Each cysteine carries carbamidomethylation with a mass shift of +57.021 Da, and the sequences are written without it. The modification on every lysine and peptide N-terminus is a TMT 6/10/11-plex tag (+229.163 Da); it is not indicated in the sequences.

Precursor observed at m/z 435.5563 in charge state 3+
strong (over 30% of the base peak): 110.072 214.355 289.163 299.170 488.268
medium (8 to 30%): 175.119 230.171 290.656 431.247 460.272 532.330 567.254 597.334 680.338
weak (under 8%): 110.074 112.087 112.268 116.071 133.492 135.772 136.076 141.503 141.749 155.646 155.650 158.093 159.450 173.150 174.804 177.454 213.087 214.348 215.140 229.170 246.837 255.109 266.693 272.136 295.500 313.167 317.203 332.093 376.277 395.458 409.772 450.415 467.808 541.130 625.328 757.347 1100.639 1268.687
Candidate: SNGHIYDNR (firm)
Modified residues: only the fixed ones
Cleavages seen: 7 of 8
Protein: UDP-N-acetylglucosamine--peptide N-acetylglucosaminyltransferase 110 kDa subunit (OGT, O15294)
Species: Homo sapiens
Explained peaks: 110.07 H immonium, 112.09 R-NH3 immonium, 136.08 Y immonium, 158.09 y1-NH3, 175.12 y1, 230.17 tag ion, 272.14 y2-NH3, 289.16 y2, 313.17 b4²⁺, 317.20 b1, 431.25 b2, 460.27 a3, 488.27 b3, 567.25 y4, 597.33 a4, 625.33 b4, 680.34 y5

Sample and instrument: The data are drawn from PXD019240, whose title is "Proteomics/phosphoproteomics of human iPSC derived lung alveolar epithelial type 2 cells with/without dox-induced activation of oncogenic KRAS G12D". The biological material was derived from Homo sapiens. Sample conditions: strain: iPSC line with NKX2-1 GFP and SFTPC tdTomato reporters; material: iPSC-derived alveolar epithelial type 2 cells; genotype: doxycycline-inducible KRAS G12D in AAVS1; extract: whole proteome; tmt mix: doxycycline vs vehicle. Enzyme: trypsin. Data were collected on Q Exactive HF-X. The peak lists were processed by MaxQuant, which moves fragments of known charge to their 1+ m/z.